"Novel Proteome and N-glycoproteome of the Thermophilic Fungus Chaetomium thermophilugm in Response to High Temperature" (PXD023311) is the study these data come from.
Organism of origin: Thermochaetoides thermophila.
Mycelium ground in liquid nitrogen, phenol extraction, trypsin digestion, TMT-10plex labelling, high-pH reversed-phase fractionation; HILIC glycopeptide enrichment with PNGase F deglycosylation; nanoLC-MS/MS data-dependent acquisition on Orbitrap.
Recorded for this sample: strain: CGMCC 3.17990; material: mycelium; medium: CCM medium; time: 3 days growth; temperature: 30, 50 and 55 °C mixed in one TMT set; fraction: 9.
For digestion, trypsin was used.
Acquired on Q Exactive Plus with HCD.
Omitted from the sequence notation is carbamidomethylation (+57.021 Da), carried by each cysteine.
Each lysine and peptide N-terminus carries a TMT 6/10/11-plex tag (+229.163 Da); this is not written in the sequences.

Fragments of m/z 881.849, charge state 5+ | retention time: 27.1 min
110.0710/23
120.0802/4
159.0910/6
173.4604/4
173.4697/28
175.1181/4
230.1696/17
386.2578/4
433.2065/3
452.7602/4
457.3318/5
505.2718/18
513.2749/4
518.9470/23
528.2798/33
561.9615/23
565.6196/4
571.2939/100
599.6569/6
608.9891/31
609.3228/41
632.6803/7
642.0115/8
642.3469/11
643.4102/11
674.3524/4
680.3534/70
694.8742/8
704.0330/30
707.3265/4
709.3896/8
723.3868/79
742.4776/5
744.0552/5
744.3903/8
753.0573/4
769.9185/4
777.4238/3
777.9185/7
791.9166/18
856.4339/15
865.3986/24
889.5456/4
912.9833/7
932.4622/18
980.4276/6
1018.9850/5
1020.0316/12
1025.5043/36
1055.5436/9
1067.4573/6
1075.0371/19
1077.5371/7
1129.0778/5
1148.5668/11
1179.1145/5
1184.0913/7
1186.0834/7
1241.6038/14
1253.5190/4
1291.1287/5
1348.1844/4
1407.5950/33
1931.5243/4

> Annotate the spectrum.
175.1181: y(1) | 505.2718: y(5) | 707.3265: y(7) | 865.3986: y(9) | 433.2065: y(9)(2+) | 980.4276: y(10) | 1067.4573: y(11) | 1253.5190: y(13) | 1407.5950: y(15) | 932.4622: y(17)(2+) | 1025.5043: y(18)(2+) | 1075.0371: y(19)(2+) | 1148.5668: y(20)(2+) | 1184.0913: y(21)(2+) | 1241.6038: y(22)(2+) | 1291.1287: y(23)(2+) | 452.7602: b(7)(2+) | 694.8742: b(12)(2+) | 723.3868: b(13)(2+) | 791.9166: b(14)(2+) | 528.2798: b(14)(3+) | 856.4339: b(15)(2+) | 571.2939: b(15)(3+) | 912.9833: b(16)(2+) | 608.9891: b(16)(3+) | 642.0115: b(17)(3+) | 1020.0316: b(18)(2+) | 680.3534: b(18)(3+) | 1055.5436: b(19)(2+) | 704.0330: b(19)(3+) | 1129.0778: b(20)(2+) | 753.0573: b(20)(3+) | 457.3318: int. VK | 643.4102: int. WVK | 742.4776: int. VWVK | 110.0710: imm H | 120.0802: imm F | 159.0910: imm W | 230.1696: whole tag | 609.3228: b(16)(3+) isotope | 642.3469: b(17)(3+) isotope

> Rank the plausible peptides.
* GTGFGVRPTANTGHELVDAFVWVKPGGESDGTSDTSAAR 99%

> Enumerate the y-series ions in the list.
y1, y5, y7, y9, y10, y11, y13, y15, y17, y18, y19, y20, y21, y22 and y23.

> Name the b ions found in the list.
b7, b12, b13, b14, b15, b16, b17, b18, b19 and b20.